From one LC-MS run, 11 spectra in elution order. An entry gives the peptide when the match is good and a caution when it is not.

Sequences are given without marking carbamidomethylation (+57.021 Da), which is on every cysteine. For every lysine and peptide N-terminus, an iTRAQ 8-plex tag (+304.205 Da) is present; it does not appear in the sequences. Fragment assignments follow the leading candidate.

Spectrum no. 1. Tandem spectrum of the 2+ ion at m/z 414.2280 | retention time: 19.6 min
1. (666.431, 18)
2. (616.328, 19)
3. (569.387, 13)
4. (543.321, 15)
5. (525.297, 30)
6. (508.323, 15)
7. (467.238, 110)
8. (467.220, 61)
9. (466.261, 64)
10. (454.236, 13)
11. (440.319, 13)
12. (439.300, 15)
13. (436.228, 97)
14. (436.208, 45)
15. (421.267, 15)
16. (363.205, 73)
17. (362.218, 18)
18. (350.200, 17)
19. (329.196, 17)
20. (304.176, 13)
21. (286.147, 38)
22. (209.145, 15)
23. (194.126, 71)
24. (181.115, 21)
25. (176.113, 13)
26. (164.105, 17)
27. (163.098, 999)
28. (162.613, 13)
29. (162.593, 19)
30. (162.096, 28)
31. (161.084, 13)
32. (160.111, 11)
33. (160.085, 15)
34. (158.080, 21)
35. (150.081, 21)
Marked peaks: -
Sequence: no confident match
Neutral mass: 826.441 Da

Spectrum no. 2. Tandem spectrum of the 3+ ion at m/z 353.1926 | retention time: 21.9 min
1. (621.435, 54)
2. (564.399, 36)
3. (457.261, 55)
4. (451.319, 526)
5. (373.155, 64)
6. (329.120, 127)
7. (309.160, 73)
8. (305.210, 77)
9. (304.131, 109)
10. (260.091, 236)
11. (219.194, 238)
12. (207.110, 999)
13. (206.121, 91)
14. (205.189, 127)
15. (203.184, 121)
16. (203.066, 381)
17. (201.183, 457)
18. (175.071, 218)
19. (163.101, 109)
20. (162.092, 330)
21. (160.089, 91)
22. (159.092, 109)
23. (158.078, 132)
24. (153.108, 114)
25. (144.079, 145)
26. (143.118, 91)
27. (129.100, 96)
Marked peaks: -
Sequence: unassigned
Neutral mass: 1056.556 Da

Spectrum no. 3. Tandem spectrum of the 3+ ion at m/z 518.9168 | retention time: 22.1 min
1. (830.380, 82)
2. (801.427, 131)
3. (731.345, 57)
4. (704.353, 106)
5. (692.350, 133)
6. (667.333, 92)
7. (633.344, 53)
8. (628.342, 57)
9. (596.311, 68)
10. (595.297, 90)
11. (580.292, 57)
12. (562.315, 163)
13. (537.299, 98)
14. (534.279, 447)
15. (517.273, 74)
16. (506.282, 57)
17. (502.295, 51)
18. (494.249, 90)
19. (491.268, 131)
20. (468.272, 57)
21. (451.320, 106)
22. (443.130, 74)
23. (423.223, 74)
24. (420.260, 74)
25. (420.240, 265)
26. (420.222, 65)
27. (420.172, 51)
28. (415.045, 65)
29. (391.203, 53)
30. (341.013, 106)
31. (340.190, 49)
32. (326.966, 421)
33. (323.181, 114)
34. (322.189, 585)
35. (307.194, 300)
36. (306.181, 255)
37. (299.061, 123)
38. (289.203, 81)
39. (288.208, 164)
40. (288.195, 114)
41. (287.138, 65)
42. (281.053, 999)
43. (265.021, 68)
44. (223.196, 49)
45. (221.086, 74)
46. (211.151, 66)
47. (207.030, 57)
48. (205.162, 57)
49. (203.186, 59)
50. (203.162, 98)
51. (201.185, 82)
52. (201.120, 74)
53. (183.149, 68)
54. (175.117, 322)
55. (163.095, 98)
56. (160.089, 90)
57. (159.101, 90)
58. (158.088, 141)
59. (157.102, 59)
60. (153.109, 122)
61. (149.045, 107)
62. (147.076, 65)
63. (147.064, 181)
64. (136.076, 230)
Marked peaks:
y1: 175.117
y4: 580.292
y6: 830.380
b1: 420.240
b2: 491.268
b3: 562.315
Imm-Y: 136.076
Sequence: DAAYYSYQNR, probability 0.65
Neutral mass: 1553.729 Da

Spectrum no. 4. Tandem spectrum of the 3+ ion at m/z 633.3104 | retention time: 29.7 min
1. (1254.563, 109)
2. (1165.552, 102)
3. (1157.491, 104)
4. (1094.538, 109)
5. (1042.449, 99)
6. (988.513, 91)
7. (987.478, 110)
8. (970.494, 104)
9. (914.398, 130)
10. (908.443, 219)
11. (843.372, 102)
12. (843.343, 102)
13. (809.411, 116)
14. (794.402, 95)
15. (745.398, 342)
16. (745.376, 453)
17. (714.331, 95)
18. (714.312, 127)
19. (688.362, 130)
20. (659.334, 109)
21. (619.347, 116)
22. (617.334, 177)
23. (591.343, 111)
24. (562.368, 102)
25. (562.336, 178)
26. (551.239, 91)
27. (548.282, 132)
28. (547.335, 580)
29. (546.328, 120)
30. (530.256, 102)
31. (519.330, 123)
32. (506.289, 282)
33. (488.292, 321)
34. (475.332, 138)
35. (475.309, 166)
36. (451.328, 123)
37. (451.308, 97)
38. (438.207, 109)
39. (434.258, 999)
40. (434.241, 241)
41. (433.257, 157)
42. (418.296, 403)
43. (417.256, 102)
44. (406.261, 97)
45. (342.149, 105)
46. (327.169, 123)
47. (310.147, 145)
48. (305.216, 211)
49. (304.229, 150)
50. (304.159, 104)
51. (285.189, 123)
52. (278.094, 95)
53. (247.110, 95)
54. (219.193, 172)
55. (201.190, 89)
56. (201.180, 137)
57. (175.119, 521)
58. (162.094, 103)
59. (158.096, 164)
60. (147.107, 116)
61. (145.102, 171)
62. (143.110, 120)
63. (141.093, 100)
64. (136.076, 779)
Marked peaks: -
Sequence: none found
Neutral mass: 1896.909 Da

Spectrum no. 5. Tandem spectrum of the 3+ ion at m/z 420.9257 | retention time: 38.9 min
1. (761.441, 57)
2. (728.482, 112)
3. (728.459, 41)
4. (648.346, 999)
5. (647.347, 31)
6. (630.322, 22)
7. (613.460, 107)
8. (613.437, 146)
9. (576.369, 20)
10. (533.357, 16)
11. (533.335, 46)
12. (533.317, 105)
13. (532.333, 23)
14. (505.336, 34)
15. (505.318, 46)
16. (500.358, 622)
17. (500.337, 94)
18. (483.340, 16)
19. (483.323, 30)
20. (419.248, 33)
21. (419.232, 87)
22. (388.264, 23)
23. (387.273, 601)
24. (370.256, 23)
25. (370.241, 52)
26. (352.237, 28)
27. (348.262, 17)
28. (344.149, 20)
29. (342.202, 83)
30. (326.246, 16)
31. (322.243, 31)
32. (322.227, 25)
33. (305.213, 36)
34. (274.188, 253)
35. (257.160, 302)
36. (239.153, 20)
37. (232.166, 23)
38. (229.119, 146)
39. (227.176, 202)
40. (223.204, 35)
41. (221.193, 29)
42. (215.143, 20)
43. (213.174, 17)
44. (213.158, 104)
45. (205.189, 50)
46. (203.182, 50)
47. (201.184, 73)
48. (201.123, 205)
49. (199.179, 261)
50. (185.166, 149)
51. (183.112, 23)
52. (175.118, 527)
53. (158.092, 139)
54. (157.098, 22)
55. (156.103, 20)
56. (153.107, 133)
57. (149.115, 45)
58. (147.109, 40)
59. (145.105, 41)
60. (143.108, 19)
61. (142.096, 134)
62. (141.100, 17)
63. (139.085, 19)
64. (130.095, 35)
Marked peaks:
y1: 175.118
y2: 274.188
y3: 387.273
y4: 500.358
y5: 613.437
y6: 728.459
b2: 533.317
b3: 648.346
b4: 761.441
y1-NH3: 158.092
y2-NH3: 257.160
y3-NH3: 370.241
y4-NH3: 483.323
a2: 505.336
internal IV-CO: 185.166
internal IL-CO: 199.179
internal ID-CO: 201.123
internal IV: 213.158
internal IL: 227.176
internal ID: 229.119
internal IDI: 342.202
whole tag: 305.213
Sequence: DIDILIVR, probability 0.99
Mods: only the fixed ones
Bond coverage: 6 of 7
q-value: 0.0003
Species: Felis catus
Neutral mass: 1259.755 Da

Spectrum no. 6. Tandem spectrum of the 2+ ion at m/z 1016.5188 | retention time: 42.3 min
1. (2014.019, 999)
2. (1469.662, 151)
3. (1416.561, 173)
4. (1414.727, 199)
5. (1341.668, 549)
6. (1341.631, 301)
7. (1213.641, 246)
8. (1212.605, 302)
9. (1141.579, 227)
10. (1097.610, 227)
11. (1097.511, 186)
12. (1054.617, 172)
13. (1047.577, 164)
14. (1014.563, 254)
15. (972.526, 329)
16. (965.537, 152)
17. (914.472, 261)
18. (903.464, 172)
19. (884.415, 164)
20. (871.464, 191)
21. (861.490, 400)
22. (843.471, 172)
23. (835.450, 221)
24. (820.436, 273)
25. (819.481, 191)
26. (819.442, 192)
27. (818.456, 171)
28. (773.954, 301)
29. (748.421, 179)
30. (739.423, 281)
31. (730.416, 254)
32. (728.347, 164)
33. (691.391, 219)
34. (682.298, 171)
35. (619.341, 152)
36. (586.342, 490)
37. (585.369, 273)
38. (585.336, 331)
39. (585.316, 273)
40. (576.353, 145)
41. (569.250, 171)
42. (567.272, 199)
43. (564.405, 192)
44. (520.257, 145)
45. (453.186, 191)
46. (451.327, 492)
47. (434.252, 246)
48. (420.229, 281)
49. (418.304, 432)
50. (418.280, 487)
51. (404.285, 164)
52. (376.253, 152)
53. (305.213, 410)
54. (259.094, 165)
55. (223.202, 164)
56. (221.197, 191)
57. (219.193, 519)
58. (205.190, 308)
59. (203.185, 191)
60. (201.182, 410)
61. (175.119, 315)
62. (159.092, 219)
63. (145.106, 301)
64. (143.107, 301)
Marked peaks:
y1: 175.119
y7: 818.456
y8: 965.537
y10: 1212.605
y11: 1341.631
b1: 418.304
b4: 691.391
b5: 820.436
whole tag: 305.213
Sequence: LGTDESCFNMILATR, probability 0.90
Mods: only the fixed ones
Bond coverage: 6 of 14
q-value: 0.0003
Species: Felis catus
Neutral mass: 2031.023 Da

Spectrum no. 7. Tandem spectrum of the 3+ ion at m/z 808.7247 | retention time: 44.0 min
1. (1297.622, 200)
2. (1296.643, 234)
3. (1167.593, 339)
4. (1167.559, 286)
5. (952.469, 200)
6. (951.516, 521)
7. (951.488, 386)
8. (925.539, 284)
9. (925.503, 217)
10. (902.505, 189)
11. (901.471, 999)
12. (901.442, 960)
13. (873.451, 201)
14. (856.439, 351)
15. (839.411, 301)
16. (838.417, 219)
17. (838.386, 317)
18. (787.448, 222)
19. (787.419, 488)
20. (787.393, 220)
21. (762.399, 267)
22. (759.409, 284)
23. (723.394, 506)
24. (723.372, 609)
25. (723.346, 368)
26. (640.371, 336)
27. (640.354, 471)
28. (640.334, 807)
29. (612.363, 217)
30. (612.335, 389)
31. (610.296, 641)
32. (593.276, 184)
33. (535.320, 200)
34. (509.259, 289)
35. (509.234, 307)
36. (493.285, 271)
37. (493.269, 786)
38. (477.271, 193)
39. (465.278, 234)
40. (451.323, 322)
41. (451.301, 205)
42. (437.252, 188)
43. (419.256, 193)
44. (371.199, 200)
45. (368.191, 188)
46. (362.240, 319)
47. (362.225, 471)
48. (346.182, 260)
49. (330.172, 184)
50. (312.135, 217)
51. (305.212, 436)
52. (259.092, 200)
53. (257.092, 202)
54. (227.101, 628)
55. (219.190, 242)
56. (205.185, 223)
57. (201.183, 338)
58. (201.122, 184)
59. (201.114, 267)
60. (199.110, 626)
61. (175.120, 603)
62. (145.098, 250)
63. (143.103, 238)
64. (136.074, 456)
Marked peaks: -
Sequence: no confident match
Neutral mass: 2423.152 Da

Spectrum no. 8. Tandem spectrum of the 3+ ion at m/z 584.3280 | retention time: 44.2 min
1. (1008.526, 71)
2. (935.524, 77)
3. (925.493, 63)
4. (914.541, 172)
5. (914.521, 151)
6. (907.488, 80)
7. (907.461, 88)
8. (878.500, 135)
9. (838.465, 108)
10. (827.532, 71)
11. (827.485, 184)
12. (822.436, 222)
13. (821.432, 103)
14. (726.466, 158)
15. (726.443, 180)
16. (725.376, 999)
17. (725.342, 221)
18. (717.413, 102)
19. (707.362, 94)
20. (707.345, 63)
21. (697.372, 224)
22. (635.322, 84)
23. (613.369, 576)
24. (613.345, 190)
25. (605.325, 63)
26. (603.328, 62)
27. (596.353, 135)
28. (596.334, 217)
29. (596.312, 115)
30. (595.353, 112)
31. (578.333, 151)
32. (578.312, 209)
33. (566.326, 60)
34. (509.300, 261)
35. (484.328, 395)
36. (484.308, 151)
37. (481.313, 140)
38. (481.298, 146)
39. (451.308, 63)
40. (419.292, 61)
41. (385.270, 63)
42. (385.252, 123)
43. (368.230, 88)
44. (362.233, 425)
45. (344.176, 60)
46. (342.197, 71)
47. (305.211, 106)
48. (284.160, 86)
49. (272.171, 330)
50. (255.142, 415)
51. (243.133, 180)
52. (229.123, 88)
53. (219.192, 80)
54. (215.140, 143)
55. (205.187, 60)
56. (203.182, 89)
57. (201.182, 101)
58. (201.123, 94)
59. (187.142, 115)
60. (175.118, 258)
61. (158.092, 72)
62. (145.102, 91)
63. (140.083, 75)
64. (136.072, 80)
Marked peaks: -
Sequence: no confident match
Neutral mass: 1749.962 Da

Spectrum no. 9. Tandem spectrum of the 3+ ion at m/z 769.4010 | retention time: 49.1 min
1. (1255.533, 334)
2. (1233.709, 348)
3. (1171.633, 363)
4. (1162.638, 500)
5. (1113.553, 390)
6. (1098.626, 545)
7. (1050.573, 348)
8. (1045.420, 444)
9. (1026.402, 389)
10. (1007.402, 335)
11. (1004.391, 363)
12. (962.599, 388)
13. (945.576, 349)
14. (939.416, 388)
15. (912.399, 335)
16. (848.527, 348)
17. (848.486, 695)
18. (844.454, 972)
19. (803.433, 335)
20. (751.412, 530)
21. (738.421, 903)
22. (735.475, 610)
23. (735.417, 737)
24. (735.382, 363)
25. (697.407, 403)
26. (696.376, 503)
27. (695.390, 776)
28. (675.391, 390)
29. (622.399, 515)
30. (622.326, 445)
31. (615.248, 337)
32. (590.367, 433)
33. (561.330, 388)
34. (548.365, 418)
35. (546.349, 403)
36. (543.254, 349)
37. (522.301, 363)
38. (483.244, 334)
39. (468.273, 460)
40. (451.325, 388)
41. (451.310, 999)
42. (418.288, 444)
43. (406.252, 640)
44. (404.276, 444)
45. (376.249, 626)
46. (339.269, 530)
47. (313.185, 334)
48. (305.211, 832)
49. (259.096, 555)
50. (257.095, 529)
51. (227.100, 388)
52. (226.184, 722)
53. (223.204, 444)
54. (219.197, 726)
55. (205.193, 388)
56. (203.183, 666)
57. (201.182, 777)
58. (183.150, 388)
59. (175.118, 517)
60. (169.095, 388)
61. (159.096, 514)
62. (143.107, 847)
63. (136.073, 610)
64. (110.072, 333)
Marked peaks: -
Sequence: no peptide assigned
Neutral mass: 2305.181 Da

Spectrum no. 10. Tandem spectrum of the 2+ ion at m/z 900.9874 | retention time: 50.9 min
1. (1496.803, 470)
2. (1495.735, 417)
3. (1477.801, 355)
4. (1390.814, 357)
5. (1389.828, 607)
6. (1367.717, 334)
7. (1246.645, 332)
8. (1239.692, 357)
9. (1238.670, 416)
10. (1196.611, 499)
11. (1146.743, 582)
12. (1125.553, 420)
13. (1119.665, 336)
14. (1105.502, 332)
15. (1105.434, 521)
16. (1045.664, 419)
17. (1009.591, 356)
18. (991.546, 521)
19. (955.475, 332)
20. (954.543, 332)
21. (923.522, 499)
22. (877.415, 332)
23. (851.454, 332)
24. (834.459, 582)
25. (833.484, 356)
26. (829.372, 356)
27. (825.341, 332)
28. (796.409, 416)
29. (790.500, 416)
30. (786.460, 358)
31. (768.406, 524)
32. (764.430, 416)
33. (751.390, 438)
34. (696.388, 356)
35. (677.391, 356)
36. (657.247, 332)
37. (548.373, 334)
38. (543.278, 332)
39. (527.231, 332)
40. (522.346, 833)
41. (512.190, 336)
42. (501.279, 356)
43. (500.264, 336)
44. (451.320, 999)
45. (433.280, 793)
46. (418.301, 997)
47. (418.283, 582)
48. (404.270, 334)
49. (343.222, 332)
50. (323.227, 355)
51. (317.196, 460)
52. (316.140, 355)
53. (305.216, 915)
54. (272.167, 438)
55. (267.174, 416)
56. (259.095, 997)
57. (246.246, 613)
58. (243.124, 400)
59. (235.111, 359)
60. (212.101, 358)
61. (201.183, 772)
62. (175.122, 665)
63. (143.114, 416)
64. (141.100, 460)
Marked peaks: -
Sequence: not identified
Neutral mass: 1799.960 Da

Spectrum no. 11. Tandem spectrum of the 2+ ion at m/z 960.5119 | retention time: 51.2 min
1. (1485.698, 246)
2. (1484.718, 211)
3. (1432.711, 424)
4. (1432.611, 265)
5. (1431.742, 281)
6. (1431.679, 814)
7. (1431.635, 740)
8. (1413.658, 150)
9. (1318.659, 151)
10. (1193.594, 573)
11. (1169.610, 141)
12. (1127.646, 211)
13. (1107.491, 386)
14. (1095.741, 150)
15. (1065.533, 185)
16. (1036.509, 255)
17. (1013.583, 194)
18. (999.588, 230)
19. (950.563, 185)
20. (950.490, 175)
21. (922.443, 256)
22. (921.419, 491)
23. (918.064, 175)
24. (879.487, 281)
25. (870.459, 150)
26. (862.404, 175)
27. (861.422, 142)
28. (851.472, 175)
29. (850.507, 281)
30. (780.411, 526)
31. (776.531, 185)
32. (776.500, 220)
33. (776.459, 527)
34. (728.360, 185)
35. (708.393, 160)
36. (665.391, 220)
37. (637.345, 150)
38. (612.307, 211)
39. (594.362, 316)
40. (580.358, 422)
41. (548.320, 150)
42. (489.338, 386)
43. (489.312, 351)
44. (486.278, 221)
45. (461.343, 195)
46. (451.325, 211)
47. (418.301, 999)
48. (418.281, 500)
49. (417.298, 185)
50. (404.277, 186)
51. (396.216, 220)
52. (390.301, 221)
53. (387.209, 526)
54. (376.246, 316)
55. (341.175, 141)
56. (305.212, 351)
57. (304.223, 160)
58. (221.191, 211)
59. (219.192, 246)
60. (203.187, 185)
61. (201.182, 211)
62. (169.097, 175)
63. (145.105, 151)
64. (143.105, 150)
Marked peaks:
y7: 921.419
y9: 1107.491
y12: 1431.679
b1: 418.301
b2: 489.338
b7: 999.588
y12-H2O: 1413.658
y13-H2O: 1484.718
y13-NH3: 1485.698
a1: 390.301
a2: 461.343
whole tag: 305.212
Sequence: IAPNLADFAFSMYR, probability 0.90
Mods: only the fixed ones
Bond coverage: 4 of 13
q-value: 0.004
Species: Felis catus
Neutral mass: 1919.009 Da

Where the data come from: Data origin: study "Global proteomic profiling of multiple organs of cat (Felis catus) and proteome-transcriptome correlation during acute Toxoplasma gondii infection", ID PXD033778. The sample under study is from Felis catus. Recorded for this sample: time: 7 days post-infection. Cleaved with trypsin. Measurements were performed with TripleTOF 5600 as the instrument.